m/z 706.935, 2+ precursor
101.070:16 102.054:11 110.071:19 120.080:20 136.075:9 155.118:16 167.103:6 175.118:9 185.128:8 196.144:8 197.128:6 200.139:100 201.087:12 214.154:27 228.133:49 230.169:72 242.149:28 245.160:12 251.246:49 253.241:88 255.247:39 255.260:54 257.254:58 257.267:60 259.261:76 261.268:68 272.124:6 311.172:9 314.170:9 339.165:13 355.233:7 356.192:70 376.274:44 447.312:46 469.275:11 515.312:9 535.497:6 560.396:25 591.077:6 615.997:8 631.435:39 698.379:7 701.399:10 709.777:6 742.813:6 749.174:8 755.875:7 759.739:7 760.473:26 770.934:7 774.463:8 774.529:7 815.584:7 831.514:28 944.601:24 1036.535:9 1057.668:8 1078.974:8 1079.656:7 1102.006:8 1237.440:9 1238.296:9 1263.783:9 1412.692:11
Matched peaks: 376.274 y1+; 447.312 y2+; 560.396 y3+; 631.435 y4+; 760.473 y5+; 831.514 y6+; 944.601 y7+; 1057.668 y8+; 228.133 b2+; 356.192 b3+; 469.275 b4+; 339.165 b3-NH3+; 200.139 a2+; 272.124 int(AEA); 314.170 int(LAE); 355.233 int(IQI); 101.070 immonium Q; 102.054 immonium E; 230.169 whole tag
Call: NIQILAEALAK(tmt) - high, 99%
PTMs: a TMT 6/10/11-plex tag on K11
Monoisotopic mass: 1411.8602 Da
Explained intensity: 41%
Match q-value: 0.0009
Protein: Nicalin (MGAL_10B066072, A0A8B6BPE2)
Residues: 435-445
Species: Mytilus galloprovincialis
Stretches of unproven order: N1-I2

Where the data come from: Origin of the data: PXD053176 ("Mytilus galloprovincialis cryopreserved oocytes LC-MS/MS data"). Species sampled: Mytilus galloprovincialis. Experimental condition: material: oocytes; multiplexed conditions: seawater control, DMSO 1.5 M, ethylene glycol 1.5 M, each cryoprotectant with flash freezing or monitored slow freezing; fraction: 5. The digestion used trypsin. MS used: LTQ Orbitrap Elite.